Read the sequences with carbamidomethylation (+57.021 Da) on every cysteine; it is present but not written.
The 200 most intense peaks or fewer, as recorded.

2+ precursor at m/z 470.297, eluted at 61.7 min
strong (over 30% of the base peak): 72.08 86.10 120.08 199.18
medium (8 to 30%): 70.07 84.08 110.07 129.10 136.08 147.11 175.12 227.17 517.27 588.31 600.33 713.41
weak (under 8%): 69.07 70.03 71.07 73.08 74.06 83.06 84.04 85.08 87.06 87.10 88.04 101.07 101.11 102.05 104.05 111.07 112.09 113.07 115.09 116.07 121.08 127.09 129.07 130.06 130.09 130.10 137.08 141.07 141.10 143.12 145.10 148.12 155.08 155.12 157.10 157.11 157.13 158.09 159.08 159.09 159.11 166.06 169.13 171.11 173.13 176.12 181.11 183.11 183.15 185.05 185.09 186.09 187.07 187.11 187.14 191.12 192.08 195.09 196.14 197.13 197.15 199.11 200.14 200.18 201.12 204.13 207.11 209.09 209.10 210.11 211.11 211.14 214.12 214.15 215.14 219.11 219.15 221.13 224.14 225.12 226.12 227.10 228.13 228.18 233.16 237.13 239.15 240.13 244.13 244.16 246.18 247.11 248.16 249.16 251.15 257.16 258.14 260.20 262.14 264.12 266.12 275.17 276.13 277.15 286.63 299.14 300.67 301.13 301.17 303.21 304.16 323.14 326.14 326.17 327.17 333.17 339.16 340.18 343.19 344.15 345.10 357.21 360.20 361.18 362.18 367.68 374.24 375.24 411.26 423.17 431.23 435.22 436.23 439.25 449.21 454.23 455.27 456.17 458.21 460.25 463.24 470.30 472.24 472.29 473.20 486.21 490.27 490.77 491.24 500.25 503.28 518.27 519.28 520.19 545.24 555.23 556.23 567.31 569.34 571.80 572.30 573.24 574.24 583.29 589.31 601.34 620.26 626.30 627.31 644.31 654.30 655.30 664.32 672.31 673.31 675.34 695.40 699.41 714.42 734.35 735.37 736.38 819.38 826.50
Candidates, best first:
1. IIIPEVQK (confidence 99%)
Modified residues: none | Formula: C44H78N10O12 | Protein: Exportin-2 (CSE1L, A0A671U0K0) | Residues: 843-850
Ion assignments: 70.07 is imm(P), 71.07 is imm(P) iso1, 72.08 is imm(V), 73.08 is imm(V) iso1, 84.04 is imm(E-H2O), 84.08 is imm(K-NH3), 85.08 is imm(K-NH3) iso1, 86.10 is imm(L/I), 87.10 is imm(L/I) iso1, 101.07 is imm(Q), 101.11 is imm(K), 102.05 is imm(E), 129.10 is y1-H2O, 130.09 is y1-NH3, 130.10 is y1-H2O iso1, 147.11 is y1, 148.12 is y1 iso1, 183.15 is IP-CO internal, 199.11 is PE-CO internal, 199.18 is a2, 200.14 is VQ-CO internal, 200.18 is a2 iso1, 209.09 is PE-H2O internal, 211.14 is IP internal, 227.10 is PE internal, 227.17 is b2, 228.13 is VQ internal, 228.18 is b2 iso1, 257.16 is y2-H2O, 258.14 is y2-NH3, 275.17 is y2, 300.67 is y5++, 301.17 is y5++ iso1, 326.17 is PEV internal, 327.17 is PEV internal iso1, 340.18 is IPE internal, 357.21 is y6++, 374.24 is y3, 375.24 is y3 iso1, 439.25 is IPEV internal, 454.23 is PEVQ internal, 470.30 is precursor++, 503.28 is y4, 600.33 is y5, 601.34 is y5 iso1, 695.40 is y6-H2O, 713.41 is y6, 714.42 is y6 iso1, 826.50 is y7

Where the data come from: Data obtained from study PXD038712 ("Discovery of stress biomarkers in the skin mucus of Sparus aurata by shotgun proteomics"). Sample species: Sparus aurata. Conditions of this sample: material: skin mucus; treatment: hypoxia. Protein digestion was performed with trypsin. Measured on Q Exactive.